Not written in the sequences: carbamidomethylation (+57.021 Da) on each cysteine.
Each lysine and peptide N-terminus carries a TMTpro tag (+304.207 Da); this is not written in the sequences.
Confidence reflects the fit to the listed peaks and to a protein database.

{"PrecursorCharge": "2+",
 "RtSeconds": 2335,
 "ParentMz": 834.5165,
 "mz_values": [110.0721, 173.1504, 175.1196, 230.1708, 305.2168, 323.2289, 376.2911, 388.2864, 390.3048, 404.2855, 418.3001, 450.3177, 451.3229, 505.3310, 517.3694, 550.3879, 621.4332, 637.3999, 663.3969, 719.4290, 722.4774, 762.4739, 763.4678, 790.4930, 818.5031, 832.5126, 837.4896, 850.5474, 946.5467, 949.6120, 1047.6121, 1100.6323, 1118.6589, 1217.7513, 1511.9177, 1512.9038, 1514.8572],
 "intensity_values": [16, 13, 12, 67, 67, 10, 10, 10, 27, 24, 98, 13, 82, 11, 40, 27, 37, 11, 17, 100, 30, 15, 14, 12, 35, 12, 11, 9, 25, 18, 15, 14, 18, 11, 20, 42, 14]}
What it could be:
  LVSDVQTAVK (99%)
PTMs: only the fixed ones
Precursor mass error: +4.2 ppm
Share of listed intensity explained: 65%
Bonds covered: 8 of 9
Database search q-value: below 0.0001
From protein: Prosaposin (Psap, Q61207)
Protein's organism: Mus musculus
Neutral mass: 1667.018 Da
Residues the ladder does not order: S3-D4
What each peak is:
719.4290: b4
418.3001: b1
451.3229: y1
305.2168: intact tag
517.3694: b2
621.4332: y3
818.5031: b5
722.4774: y4
550.3879: y2
390.3048: a1
946.5467: b6
949.6120: y6
1118.6589: b8
1047.6121: b7
1100.6323: b8-H2O
832.5126: y5-H2O
850.5474: y5

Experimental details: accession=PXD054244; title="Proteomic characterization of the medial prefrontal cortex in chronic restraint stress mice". The sample originates from Mus musculus. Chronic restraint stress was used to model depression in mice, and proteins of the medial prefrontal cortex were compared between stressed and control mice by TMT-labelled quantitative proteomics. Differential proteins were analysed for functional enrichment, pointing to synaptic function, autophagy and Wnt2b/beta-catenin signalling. Conditions of this sample: material: medial prefrontal cortex. Protein cleavage by trypsin. Mass spectrometer used: Orbitrap Fusion Lumos.